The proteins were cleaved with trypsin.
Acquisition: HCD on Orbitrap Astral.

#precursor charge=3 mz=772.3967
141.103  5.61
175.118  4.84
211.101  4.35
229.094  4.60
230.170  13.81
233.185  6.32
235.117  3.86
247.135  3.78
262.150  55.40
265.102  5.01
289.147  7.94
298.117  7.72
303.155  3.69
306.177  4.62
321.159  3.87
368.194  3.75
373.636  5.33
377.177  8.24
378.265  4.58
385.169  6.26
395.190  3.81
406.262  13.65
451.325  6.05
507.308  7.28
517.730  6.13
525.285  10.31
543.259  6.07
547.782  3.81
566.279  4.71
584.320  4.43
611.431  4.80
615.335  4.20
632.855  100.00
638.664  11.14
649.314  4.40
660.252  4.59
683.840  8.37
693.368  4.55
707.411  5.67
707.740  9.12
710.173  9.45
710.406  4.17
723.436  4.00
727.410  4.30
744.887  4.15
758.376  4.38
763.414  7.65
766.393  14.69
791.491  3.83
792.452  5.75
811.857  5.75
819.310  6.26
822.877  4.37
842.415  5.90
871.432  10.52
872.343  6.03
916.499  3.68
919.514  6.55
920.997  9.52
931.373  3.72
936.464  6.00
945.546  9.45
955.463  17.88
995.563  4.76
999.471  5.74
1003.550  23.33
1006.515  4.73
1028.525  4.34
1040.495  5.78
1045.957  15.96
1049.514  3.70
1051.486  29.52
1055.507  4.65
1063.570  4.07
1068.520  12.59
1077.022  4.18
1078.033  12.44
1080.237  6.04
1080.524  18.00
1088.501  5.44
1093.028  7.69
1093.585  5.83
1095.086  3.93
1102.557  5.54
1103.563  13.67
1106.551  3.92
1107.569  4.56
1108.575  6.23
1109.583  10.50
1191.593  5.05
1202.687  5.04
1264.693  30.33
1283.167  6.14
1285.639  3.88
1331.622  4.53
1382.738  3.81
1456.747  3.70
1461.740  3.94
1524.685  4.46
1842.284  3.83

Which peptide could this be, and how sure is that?
#1 [TMTpro]-TTGEENDPATWK[TMTpro]N[Deamidated]SR | 0.99

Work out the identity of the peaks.
175.12 y1
262.15 y2
377.18 y3
378.27 a1
385.17 internal DPAT
406.26 b1
507.31 b2
584.32 y7++
632.86 y8++
693.37 b4
766.39 precursor-H2O+++
792.45 y4-NH3
936.46 b6
955.46 y14++
995.56 y5
1003.55 internal PATWK[TMTpro]N[Deamidated]
1051.49 b7
1264.69 y8

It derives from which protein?
Isoform 6 of Dynamin-1-like protein (DNM1L, O00429-6), residues 78 to 92.

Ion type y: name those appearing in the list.
y1, y2, y3, y5, y7, y8 and y14.

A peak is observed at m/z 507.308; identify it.
What appears at m/z 507.308 is b2, namely the first 2 residues (TT), charge 1+.